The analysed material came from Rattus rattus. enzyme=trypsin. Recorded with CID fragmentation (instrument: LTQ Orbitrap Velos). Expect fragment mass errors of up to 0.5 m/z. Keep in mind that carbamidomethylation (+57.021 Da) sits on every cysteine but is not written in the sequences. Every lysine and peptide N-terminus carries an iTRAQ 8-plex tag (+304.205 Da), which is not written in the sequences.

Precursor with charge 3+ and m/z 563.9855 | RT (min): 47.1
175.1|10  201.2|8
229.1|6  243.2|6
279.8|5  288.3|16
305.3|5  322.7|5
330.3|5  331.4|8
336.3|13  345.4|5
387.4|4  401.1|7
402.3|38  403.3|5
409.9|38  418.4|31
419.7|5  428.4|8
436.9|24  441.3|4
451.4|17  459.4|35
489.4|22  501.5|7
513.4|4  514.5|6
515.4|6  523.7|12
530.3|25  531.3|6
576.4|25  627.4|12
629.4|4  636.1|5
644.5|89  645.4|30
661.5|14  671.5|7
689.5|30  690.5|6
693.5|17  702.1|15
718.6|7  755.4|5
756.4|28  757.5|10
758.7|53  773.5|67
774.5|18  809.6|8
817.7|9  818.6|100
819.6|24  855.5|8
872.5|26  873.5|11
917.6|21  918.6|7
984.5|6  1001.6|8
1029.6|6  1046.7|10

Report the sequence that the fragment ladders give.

Precursor record: m/z 563.9855 | charge 3+ | neutral mass 1688.935 Da.

y series, reading in from the C-terminus, initial value water plus a proton (19.018):
y1 175.1: +156.1 = R
y2 288.3: +113.2 = L/I
y3 402.3: +114.0 = N
y4 530.3: +128.0 = Q
y5 644.5: +114.2 = N
y6 773.5: +129.0 = E
y7 872.5: +99.0 = V
y8 1001.6: +129.1 = E
Last y ion to whole peptide (MH+): 688.3 = residues not identified by this step

b ladder (N-terminus first), start = proton (1.007):
b1 418.4: +417.4 = L/I with the terminal +304.21
b2 489.4: +71.0 = A
b3 576.4: +87.0 = S
b4 689.5: +113.1 = L/I
b5 818.6: +129.1 = E
b6 917.6: +99.0 = V
b7 1046.7: +129.1 = E

The match is the peptide IASLEVENQNLR. Its calculated mass is 1688.936 Da. Caveat: nothing in these steps tells L from I.

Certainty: very high, 99%
Peak identities:
m/z 818.6: b(5)
m/z 644.5: y(5)
m/z 773.5: y(6)
m/z 758.7: b(11)²⁺
m/z 402.3: y(3)
m/z 409.9: b(5)²⁺
m/z 459.4: b(6)²⁺
m/z 418.4: b(1)
m/z 689.5: b(4)
m/z 645.4: y(5) 13C
m/z 756.4: y(6)-NH3
m/z 872.5: y(7)
m/z 576.4: b(3)
m/z 530.3: y(4)
m/z 436.9: y(7)²⁺
m/z 819.6: b(5) 13C
m/z 489.4: b(2)
m/z 917.6: b(6)
m/z 774.5: y(6) 13C
m/z 288.3: y(2)
m/z 702.1: b(10)²⁺
m/z 661.5: a(4)
m/z 523.7: b(7)²⁺
m/z 627.4: y(5)-NH3
m/z 873.5: y(7) 13C
m/z 175.1: y(1)
m/z 1046.7: b(7)
m/z 757.5: y(6)-NH3 13C
m/z 855.5: y(7)-NH3
m/z 1001.6: y(8)
m/z 918.6: b(6) 13C
m/z 671.5: b(4)-H2O
m/z 501.5: y(8)²⁺
m/z 984.5: y(8)-NH3
m/z 690.5: b(4) 13C
m/z 531.3: y(4) 13C
m/z 403.3: y(3) 13C
m/z 755.4: y(6)-H2O
m/z 387.4: y(6)²⁺
m/z 513.4: y(4)-NH3